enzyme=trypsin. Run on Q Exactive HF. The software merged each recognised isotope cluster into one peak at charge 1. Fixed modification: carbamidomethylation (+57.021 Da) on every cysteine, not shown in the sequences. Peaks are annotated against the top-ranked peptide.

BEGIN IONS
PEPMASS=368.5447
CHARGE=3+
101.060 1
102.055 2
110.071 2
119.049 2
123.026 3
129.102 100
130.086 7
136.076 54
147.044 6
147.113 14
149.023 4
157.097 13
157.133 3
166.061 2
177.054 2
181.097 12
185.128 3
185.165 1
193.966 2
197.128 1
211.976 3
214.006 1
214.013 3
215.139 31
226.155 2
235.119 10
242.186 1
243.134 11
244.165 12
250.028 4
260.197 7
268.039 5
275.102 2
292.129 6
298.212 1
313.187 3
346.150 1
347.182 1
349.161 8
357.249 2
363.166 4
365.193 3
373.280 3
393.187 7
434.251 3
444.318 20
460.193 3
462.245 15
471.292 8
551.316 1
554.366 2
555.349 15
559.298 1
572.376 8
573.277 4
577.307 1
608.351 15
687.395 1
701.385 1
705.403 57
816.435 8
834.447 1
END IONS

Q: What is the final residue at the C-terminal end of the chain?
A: Lysine, i.e. K.

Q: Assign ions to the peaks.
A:
102.055 → imm(E)
110.071 → imm(H)
129.102 → a2
130.086 → y1-17
147.113 → y1
157.097 → b2
215.139 → IE-28 internal
226.155 → y2-18
235.119 → PH internal
242.186 → a3
243.134 → IE internal
244.165 → y2
349.161 → PHN internal
357.249 → y3
365.193 → HNL internal
462.245 → PHNL internal
471.292 → y4
559.298 → PHNLP internal
608.351 → y5
705.403 → y6
816.435 → y7-18
834.447 → y7

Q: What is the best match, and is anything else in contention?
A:
1. GVIEPHNLPK, 0.99

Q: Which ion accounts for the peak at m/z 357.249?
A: What appears at m/z 357.249 is y3, namely the last 3 residues (LPK), charge 1+.

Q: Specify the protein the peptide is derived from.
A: NAD(P)H-quinone oxidoreductase subunit I (ndhI, P26525), residues 168 to 177.

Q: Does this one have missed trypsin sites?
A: No site was missed.